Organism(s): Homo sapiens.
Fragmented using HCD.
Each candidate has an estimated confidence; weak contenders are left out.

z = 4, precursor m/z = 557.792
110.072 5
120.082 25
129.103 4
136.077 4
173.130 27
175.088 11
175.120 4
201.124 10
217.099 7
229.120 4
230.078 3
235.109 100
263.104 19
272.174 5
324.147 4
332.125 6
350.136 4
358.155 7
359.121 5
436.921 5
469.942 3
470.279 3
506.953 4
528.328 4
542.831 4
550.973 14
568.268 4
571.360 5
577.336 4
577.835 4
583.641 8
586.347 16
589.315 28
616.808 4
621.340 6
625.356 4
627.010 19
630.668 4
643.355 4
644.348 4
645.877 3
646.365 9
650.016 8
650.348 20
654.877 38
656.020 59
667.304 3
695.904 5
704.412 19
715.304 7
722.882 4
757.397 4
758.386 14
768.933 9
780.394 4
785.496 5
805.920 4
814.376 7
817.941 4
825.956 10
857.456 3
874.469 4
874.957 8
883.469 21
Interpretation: DFSLDNEVHSSFIHRRLR
P(correct): 99%
Competing matches: none in contention
Modified residues: none | Elemental formula: C97H150N32O29 | Backbone bonds with an ion: 10 of 17 | Source protein: Bone morphogenetic protein 7 (BMP7, P18075) | Protein positions: 30-47 | Organism: Homo sapiens | Measured neutral mass: 2227.139 Da | Order taken from the database: D1-F2, S11-L17
Matched peaks: H immonium = 110.072 | F immonium = 120.082 | SL-CO internal = 173.130 | y1 = 175.120 | SL internal = 201.124 | LD internal = 229.120 | DN internal = 230.078 | a2 = 235.109 | b2 = 263.104 | b3-H2O = 332.125 | b3 = 350.136 | DNE internal = 359.121 | y10³⁺ = 436.921 | y11³⁺ = 469.942 | y11³⁺ isotope = 470.279 | y8²⁺ = 542.831 | y13³⁺ = 550.973 | y9-H2O²⁺ = 577.336 | y9-NH3²⁺ = 577.835 | y9²⁺ = 586.347 | y14³⁺ = 589.315 | y15³⁺ = 627.010 | y10-H2O²⁺ = 645.877 | y10-NH3²⁺ = 646.365 | y10²⁺ = 654.877 | y16³⁺ = 656.020 | y11-NH3²⁺ = 695.904 | y11²⁺ = 704.412 | y12²⁺ = 768.933 | y13²⁺ = 825.956 | y14-H2O²⁺ = 874.469 | y14-NH3²⁺ = 874.957 | y14²⁺ = 883.469